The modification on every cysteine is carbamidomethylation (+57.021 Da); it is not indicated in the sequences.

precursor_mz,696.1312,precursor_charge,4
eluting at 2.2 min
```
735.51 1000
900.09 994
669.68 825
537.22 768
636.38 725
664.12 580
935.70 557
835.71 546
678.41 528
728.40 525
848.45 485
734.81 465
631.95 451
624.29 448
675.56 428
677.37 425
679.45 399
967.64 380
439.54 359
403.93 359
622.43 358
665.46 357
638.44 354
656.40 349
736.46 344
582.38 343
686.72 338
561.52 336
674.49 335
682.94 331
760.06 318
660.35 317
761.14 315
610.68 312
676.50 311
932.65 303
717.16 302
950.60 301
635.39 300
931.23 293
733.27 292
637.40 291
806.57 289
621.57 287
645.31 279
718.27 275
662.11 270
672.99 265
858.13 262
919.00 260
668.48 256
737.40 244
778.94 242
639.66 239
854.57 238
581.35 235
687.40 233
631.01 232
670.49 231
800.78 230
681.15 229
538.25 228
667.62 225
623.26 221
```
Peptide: no confident match

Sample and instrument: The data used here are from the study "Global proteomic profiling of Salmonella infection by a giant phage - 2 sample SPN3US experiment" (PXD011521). Proteins were subjected to digestion with trypsin. Instrument | LTQ Orbitrap Velos. Expect fragment mass errors of up to 0.5 m/z.